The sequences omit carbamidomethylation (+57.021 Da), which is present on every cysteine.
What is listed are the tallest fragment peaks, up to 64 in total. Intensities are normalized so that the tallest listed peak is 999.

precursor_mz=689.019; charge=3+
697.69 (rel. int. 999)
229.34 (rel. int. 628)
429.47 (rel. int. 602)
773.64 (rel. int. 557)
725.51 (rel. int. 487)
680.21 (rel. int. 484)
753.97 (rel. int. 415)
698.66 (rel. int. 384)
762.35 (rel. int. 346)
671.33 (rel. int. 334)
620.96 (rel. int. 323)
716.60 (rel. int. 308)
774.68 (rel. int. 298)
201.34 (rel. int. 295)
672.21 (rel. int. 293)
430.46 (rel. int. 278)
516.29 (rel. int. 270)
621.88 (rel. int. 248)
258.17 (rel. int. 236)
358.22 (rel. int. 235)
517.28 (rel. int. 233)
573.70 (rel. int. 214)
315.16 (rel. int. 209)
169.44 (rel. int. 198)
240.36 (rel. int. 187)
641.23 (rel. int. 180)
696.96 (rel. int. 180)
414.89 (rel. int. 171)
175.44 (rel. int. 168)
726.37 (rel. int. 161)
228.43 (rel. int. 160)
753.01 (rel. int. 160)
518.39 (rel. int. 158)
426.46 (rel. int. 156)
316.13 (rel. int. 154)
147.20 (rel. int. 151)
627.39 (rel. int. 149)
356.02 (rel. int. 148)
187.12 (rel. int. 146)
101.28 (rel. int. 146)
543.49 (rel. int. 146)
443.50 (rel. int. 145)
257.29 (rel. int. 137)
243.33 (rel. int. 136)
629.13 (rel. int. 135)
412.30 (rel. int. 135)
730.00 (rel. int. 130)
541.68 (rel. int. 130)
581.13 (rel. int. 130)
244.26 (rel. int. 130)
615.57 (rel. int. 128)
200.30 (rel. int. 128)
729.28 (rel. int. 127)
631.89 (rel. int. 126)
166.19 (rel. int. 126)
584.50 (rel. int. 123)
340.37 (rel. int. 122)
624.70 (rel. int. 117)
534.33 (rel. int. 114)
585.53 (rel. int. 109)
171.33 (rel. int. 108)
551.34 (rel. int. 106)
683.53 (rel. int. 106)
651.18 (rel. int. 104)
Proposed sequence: LSDGGKASPEEPGDSPPLRR
Confidence: 55%
Also possible: DAQQVEPEGQEKPSPAVVR as its M+1 isotope (prob. 10%)
Another sequence also explains some of the peaks.
Peaks accounted for for the first candidate: 175.44 -> y1, 201.34 -> b2, 426.46 -> y3-H2O, 541.68 -> y4, 716.60 -> b8, 725.51 -> y6, 726.37 -> y6 isotope

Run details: The biological source of the sample is Mus musculus. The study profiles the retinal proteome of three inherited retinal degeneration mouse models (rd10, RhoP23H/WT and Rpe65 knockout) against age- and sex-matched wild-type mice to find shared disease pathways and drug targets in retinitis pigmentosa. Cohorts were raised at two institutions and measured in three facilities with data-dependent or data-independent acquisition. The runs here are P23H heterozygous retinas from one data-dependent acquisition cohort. The peptides come from proteins digested with trypsin. Spectra were acquired by HCD fragmentation; the instrument was Orbitrap Fusion Lumos. Expect fragment mass errors of up to 0.5 m/z.